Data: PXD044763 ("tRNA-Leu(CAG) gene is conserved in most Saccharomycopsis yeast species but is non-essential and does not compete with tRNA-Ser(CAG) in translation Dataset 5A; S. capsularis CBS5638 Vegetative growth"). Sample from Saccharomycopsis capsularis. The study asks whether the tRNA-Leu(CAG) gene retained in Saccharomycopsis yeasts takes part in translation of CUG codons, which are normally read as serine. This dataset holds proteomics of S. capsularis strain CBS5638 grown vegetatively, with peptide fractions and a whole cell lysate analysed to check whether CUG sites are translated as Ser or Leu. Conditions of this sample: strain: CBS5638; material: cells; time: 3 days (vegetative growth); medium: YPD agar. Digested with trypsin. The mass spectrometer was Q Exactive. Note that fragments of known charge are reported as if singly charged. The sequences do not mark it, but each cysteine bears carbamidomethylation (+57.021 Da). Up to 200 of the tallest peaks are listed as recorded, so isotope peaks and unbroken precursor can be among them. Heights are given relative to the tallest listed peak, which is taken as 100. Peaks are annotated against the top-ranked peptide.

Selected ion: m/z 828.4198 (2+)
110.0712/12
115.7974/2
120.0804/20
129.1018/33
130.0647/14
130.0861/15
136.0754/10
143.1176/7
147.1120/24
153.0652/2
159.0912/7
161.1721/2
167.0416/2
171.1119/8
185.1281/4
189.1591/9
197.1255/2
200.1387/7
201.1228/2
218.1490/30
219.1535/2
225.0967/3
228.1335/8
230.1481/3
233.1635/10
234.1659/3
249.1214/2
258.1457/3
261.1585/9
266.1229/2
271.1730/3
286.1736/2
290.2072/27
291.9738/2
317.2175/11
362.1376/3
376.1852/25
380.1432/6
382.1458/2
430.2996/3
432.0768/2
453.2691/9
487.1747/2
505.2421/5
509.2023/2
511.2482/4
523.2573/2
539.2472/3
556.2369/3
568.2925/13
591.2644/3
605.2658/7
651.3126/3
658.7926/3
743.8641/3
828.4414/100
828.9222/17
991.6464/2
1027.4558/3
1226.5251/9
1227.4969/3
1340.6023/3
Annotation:
129.1018	y1-H2O
218.1490	y2
147.1120	y1
130.0861	y1-NH3
110.0712	imm(H)
317.2175	y3
1226.5251	b12
171.1119	b2
228.1335	b3
159.0912	imm(W)
143.1176	a2
200.1387	a3
430.2996	y4
651.3126	b7
523.2573	b6
286.1736	internal-TAL
201.1228	y2-NH3
219.1535	y2 isotope
Likeliest peptide: GLGASHQCGWTALVAK
Posterior probability: 0.99
Other candidates: none in contention
Formula: C72H114N22O21S
Calculated mass: 1654.8250 Da
Cleavages seen: 8 of 15